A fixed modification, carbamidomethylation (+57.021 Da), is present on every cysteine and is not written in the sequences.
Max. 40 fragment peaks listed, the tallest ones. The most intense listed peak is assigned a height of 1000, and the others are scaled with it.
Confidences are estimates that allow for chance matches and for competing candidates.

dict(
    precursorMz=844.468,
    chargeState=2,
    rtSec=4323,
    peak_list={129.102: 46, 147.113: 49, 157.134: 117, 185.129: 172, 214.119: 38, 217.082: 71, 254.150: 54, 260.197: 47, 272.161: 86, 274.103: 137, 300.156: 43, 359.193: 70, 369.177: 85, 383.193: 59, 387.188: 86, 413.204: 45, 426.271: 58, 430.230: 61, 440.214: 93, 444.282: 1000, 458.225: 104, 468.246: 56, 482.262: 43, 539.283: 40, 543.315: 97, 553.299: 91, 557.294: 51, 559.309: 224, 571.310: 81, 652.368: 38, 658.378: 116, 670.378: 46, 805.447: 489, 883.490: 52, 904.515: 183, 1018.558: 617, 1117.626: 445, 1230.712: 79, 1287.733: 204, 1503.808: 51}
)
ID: LASEGLVNVFVDPSLK, probability 0.99
Formula: C77H126N18O24
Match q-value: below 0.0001
From protein: Elongation factor Ts (tsf, A0AA86DXB7)
Position in protein: 56-71
Precursor neutral mass: 1686.921 Da
Residues the ladder does not order: L1-A2, P13-S14
Marked peaks:
129.102	y1-H2O
147.113	y1
157.134	a2
185.129	b2
214.119	internal VN
217.082	internal SE
254.150	b3-H2O
260.197	y2
272.161	b3
274.103	internal SEG
300.156	internal EGL
383.193	b4-H2O
387.188	internal SEGL
413.204	internal DPSL
426.271	y4-H2O
430.230	a5
440.214	b5-H2O
444.282	y4
458.225	b5
543.315	a6
553.299	b6-H2O
559.309	y5
571.310	b6
652.368	b7-H2O
658.378	y6
670.378	b7
805.447	y7
883.490	b9
904.515	y8
1018.558	y9
1117.626	y10
1230.712	y11
1287.733	y12
1503.808	y14

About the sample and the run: Species listed for the study: Sulfurospirillum multivorans and Sulfurospirillum cavolei NBRC 109482. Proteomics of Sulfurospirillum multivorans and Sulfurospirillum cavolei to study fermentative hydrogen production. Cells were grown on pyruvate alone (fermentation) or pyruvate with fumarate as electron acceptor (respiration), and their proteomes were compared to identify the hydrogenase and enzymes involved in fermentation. Recorded for this sample: material: cells; extract: crude extract, short SDS gel cleanup. The digest was prepared with trypsin. MS instrument: Orbitrap Fusion | fragmentation: HCD.